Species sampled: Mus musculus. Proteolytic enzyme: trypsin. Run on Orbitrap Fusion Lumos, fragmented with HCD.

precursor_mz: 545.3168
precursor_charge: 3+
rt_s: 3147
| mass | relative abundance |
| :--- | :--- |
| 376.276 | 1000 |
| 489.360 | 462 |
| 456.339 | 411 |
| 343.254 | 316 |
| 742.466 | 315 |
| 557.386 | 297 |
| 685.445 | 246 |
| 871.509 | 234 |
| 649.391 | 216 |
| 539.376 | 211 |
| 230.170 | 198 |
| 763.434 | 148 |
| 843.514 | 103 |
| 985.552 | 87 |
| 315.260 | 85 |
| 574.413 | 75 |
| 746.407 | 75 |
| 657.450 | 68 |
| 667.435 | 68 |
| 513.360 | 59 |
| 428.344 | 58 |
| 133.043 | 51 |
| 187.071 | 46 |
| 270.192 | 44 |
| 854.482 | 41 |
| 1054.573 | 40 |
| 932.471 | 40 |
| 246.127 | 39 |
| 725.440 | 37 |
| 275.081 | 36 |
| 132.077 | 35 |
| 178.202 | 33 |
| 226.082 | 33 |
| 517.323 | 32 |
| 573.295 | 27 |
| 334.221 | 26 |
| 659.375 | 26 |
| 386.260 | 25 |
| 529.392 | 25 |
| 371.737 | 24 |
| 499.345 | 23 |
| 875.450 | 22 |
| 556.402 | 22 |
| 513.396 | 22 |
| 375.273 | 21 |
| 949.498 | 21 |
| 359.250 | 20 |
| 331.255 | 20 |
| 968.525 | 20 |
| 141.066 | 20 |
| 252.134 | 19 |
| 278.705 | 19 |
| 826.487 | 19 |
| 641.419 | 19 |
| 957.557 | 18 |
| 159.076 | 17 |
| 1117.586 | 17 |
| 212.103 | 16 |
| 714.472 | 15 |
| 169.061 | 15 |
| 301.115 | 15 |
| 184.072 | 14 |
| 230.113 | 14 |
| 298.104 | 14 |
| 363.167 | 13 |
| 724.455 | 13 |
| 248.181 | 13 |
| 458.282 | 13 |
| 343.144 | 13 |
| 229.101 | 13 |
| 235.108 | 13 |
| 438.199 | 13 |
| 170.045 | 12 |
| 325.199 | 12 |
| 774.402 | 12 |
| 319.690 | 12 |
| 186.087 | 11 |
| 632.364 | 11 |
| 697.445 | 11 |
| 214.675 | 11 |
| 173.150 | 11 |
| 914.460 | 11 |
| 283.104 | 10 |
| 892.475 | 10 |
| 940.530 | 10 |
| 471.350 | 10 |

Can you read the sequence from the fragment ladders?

From precursor m/z 545.3168 and charge 3+, the neutral mass comes to 1632.929 Da.

y ladder (C-terminus first), start = water + proton (19.018):
y1 376.276: +357.258 = K(+229.16)
y2 489.360: +113.084 = L/I
y3 649.391: +160.031 = C(+57.02)
y4 763.434: +114.043 = N
y5 892.475: +129.041 = E
y6 949.498: +57.023 = G
The gap from the last y ion to the whole peptide (MH+) is 684.44, which corresponds to a stretch that the mass alone does not identify

Starting from a proton (1.007), the b series reads from the N-terminus:
b1 343.254: +342.247 = L/I with the terminal +229.16
b2 456.339: +113.085 = L/I
b3 557.386: +101.047 = T
b4 685.445: +128.059 = Q
b5 742.466: +57.021 = G
b6 871.509: +129.043 = E
b7 985.552: +114.043 = N
Mass difference, last b ion to MH+ minus H2O: 630.37 = a stretch that the mass alone does not identify

Record: peptide [TMT6plex]-LITQGENC[Carbamidomethyl]IK[TMT6plex], matched; mass 1632.927 Da, calculated. The mass differences alone cannot distinguish L from I.

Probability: 99%
Peak assignments:
imm. C(cam) 133.04
GE-CO internal 159.08
GE-H2O internal 169.06
QG internal 186.09
GE internal 187.07
TQ-H2O internal 212.10
TQ internal 230.11
intact tag 230.17
NC[Carbamidomethyl] internal 275.08
GEN-H2O internal 283.10
GEN internal 301.12
a1 315.26
y3++ 325.20
b1 343.25
y1-NH3 359.25
y1 376.28
a2 428.34
b2 456.34
y2-H2O 471.35
y2 489.36
a3 529.39
b3-H2O 539.38
b3 557.39
y3-NH3 632.36
y3 649.39
a4 657.45
b4-H2O 667.44
b4 685.45
a5 714.47
b5-H2O 724.46
b5-NH3 725.44
b5 742.47
y4-NH3 746.41
y4 763.43
a6 843.51
b6-NH3 854.48
b6 871.51
y5-NH3 875.45
y5 892.48
y6-NH3 932.47
y6 949.50
a7 957.56
b7-NH3 968.53
b7 985.55